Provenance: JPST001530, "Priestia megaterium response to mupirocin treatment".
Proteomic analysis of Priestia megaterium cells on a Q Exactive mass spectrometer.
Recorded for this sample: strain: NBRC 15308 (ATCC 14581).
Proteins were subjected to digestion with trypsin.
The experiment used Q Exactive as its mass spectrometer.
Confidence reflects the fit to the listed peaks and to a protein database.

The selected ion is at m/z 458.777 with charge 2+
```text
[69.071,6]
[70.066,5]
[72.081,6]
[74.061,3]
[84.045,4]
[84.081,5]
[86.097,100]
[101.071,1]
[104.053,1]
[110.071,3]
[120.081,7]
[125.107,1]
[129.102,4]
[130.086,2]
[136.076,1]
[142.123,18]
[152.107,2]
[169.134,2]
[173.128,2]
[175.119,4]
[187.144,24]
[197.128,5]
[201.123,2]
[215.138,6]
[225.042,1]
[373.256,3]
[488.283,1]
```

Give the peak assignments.
175.119 (y1 +R), 373.256 (y3 +VV), 488.283 (y4 +D), 215.138 (b2 +IT), 197.128 (b2-H2O), 187.144 (a2), 72.081 (immonium V), 74.061 (immonium T), 86.097 (immonium L/I)

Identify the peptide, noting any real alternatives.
{"ITLTDVVR": "95%"}

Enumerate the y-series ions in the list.
y1, y3 and y4.